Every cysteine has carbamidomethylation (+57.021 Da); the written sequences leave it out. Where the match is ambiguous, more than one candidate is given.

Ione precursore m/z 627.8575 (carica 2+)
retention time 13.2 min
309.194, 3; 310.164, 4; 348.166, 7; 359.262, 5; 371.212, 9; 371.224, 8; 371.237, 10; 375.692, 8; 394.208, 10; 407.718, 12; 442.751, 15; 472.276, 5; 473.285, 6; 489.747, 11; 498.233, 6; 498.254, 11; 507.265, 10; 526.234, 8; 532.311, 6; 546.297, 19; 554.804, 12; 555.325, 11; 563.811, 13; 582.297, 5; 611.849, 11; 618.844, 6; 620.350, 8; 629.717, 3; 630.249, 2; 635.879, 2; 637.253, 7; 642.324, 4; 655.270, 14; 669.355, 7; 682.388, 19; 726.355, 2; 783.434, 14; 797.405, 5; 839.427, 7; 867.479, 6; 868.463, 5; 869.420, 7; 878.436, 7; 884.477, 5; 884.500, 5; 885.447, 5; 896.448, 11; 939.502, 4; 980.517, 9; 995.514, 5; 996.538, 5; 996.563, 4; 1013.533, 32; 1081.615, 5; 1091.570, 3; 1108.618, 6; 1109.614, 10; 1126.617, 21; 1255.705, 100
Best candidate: KLETTGHEVLK - almost certain
Mods: none
Cleavages seen: 8 of 10
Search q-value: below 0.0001
Taxon: Flavobacterium johnsoniae
Measured neutral mass: 1253.700 Da
Stretches of unproven order: G6-E8
Peak annotations: y(3) 359.26; b(3) 371.22; b(7)-NH3^2 375.69; y(8)^2 442.75; b(4) 472.28; b(9)-NH3^2 489.75; b(9)^2 498.25; y(9)^2 507.27; b(10)-NH3^2 546.30; b(10)^2 554.80; y(10)^2 563.81; prec-H2O^2 618.84; y(6) 682.39; y(7) 783.43; b(8)-H2O 878.44; y(8) 884.48; b(8) 896.45; b(9) 995.51; y(9) 1013.53; b(10)-NH3 1091.57; b(10) 1108.62; y(10) 1126.62

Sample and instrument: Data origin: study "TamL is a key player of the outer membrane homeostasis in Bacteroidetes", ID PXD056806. The sample originates from Flavobacterium johnsoniae. Experimental condition: medium: CYE medium. Enzyme: trypsin. These spectra were measured on timsTOF Pro.